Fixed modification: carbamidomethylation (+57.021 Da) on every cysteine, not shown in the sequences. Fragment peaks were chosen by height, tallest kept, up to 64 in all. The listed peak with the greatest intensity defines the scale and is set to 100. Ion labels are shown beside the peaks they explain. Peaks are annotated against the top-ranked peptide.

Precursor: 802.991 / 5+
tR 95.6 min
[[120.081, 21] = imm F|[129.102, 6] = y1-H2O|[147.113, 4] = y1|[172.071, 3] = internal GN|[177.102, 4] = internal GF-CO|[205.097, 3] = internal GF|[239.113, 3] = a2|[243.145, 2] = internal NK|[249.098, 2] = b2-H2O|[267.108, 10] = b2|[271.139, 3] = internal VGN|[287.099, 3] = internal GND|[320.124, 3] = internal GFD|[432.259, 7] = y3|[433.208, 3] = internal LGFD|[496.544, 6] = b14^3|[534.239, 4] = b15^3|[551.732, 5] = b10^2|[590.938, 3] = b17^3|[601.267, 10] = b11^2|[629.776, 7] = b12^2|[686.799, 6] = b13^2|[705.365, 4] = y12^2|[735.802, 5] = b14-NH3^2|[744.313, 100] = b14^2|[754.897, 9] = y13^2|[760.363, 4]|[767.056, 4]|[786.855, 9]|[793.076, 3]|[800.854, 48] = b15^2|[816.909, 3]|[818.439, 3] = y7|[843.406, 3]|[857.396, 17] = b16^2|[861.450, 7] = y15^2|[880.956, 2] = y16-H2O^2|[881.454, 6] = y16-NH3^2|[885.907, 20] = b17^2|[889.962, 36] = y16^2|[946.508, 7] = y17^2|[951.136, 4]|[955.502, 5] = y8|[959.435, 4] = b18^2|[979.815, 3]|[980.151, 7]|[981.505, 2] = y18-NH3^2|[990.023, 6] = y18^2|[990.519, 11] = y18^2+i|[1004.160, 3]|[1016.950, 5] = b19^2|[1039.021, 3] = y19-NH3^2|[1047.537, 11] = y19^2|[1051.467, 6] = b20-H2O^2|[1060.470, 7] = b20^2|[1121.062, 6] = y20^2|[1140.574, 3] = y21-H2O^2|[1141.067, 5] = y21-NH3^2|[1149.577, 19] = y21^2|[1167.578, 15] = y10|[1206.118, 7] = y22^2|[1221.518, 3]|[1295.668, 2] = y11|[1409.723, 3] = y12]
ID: HEMESGRTSSVGNDILGFDSIGNVVNKPDHGTLDWVK [secure, 99%]
Formula: C172H268N50O59S
Monoisotopic mass: 4009.9228 Da
Bonds covered: 22 of 36
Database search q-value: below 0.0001
Species: Trichoplusia ni
Stretches of unproven order: H1-E2, M3-S10, N23-V24, P28-D29, G31-D34, W35-V36

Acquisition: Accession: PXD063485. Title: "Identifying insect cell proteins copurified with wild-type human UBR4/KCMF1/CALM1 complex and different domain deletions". This sample is of Trichoplusia ni origin. Protein digestion was performed with trypsin. The mass spectrometer used was Orbitrap Exploris 480, with HCD as the fragmentation method.